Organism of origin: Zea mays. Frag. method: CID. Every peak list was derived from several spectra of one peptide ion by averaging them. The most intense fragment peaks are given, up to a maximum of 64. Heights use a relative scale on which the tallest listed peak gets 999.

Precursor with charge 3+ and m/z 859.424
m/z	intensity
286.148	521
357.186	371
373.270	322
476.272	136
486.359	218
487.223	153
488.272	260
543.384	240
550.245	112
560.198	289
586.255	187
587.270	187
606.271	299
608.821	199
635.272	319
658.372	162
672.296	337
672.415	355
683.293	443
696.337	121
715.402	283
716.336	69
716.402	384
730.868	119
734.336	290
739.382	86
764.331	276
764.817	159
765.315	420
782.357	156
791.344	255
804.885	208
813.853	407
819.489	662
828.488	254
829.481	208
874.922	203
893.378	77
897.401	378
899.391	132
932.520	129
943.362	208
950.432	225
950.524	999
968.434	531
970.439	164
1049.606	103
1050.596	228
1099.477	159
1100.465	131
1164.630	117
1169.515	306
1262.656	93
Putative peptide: VWAETFYAMAENNVMFEGILLK [0.99]
Modifications: none; Matched intensity: 46%; Bonds covered: 14 of 21; Residues whose order the peaks leave open: V1-W2, E4-T5, A10-N13, L20-K22
Peak identities:
286.148	521	b(2)
357.186	371	b(3)
373.270	322	y(3)
476.272	136	?
486.359	218	y(4)
487.223	153	?
488.272	260	?
543.384	240	y(5)
550.245	112	?
560.198	289	?
586.255	187	?
587.270	187	b(5)
606.271	299	?
608.821	199	?
635.272	319	?
658.372	162	?
672.296	337	?
672.415	355	y(6)
683.293	443	?
696.337	121	?
715.402	283	?
716.336	69	b(6)-H2O
716.402	384	?
730.868	119	y(13)-NH3(2+)
734.336	290	b(6)
739.382	86	y(13)(2+)
764.331	276	?
764.817	159	?
765.315	420	?
782.357	156	?
791.344	255	?
804.885	208	y(14)(2+)
813.853	407	?
819.489	662	y(7)
828.488	254	?
829.481	208	?
874.922	203	?
893.378	77	?
897.401	378	b(7)
899.391	132	?
932.520	129	y(8)-H2O
943.362	208	?
950.432	225	b(8)-H2O
950.524	999	y(8)
968.434	531	b(8)
970.439	164	?
1049.606	103	y(9)
1050.596	228	?
1099.477	159	b(9)
1100.465	131	b(9)+i
1164.630	117	?
1169.515	306	?
1262.656	93	?